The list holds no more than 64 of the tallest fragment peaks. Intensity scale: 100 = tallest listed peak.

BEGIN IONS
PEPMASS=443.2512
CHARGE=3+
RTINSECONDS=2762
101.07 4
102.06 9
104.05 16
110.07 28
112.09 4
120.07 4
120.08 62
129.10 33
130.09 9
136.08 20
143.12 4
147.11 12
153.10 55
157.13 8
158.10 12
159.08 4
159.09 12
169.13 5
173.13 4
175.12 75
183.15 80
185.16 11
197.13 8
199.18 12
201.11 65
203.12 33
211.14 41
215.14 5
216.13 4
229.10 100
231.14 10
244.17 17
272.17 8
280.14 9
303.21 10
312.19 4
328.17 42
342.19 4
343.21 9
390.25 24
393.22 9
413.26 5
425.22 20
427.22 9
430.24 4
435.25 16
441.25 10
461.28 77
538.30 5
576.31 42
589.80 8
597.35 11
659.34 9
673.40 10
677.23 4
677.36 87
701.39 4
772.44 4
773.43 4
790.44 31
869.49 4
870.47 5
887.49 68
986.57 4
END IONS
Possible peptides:
#1 LPMVPISESARK (secure)
Modified residues: none | Matched intensity: 47% | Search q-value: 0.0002 | From protein: 4-hydroxy-tetrahydrodipicolinate synthase (dapA, N0BDG3) | Location: 267-278
Explained peaks:
* 147.11 = y1
* 303.21 = y2
* 461.28 = y4
* 231.14 = y4 2+
* 677.36 = y6
* 790.44 = y7
* 887.49 = y8
* 986.57 = y9
* 211.14 = b2
* 342.19 = b3
* 441.25 = b4
* 538.30 = b5
* 129.10 = y1-H2O
* 130.09 = y1-NH3
* 659.34 = y6-H2O
* 869.49 = y8-H2O
* 870.47 = y8-NH3
* 435.25 = y8-H2O 2+
* 183.15 = a2
* 413.26 = a4
* 328.17 = int(PMV)
* 425.22 = int(PMVP)
* 427.22 = int(PISE)
* 102.06 = immonium E
* 104.05 = immonium M
* 112.09 = immonium R-NH3

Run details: Sample organism: Hyphomicrobium sp. MC8b. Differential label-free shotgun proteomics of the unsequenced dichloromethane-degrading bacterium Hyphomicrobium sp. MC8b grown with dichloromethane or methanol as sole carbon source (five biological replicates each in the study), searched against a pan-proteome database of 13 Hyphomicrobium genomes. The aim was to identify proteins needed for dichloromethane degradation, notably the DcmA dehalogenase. Experimental condition: strain: MC8b; material: cells; medium: mineral minimal medium; time: exponential phase; genome: PRJEB40967. The proteins had been digested by trypsin. The measurements were made on Q Exactive HF.